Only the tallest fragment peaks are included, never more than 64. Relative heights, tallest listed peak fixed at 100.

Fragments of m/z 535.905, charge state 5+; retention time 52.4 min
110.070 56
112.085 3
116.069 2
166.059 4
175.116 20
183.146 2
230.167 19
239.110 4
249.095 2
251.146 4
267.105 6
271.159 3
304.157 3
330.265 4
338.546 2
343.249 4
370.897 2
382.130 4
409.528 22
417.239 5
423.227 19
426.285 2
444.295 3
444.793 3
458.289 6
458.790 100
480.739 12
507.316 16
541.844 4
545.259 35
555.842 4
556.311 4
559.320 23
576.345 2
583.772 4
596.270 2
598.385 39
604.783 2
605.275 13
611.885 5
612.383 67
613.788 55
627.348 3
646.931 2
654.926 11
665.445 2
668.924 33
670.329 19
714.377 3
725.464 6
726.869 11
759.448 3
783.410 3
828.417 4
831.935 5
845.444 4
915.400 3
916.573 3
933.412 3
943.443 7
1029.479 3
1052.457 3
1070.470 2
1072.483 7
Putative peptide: (tmt)-LTDK(tmt)PPLLIHEDNSARIER, 99%
Calculated mass: 2674.5172 Da
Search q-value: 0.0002
Protein match: Protein Shroom2 (Shroom2, A2ALU4)
Position in protein: 1051-1069
Species: Mus musculus
Order not fixed by the main ion series: N13-R16
Explained peaks:
mz,ion
458.790,b4 2+
612.383,b7 2+
110.070,imm. H
613.788,y10 2+
545.259,y9 2+
668.924,b8 2+
559.320,b3
409.528,y10 3+
175.116,y1
230.167,cleaved tag
670.329,y11 2+
423.227,y7 2+
507.316,b5 2+
605.275,y10-NH3 2+
480.739,y8 2+
726.869,y12 2+
1072.483,y9-NH3
943.443,y8-NH3
267.105,internal HE
725.464,b9 2+
831.935,y14 2+
417.239,y3
343.249,b1
845.444,y7
828.417,y7-NH3
239.110,internal HE-CO
382.130,internal HED
556.311,y4-NH3
251.146,internal IH
555.842,b6 2+
627.348,y5-NH3
304.157,y2
444.295,b2
112.085,imm. R-NH3
714.377,y6-NH3
916.573,b4
783.410,y13 2+
604.783,y10-H2O 2+
249.095,internal HE-H2O
665.445,internal K(tmt)PPL
426.285,b2-H2O

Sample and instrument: The sample was prepared from Mus musculus. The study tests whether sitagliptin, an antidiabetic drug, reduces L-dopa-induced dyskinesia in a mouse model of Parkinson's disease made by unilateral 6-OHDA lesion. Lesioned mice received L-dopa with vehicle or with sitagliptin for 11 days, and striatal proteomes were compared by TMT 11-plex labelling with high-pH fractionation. The sample: run type: fraction series; material: striatum; mixed conditions: vehicle + L-dopa and sitagliptin + L-dopa; fraction: fraction 09. Proteolysis: trypsin. Acquired on Orbitrap Exploris 240 with HCD.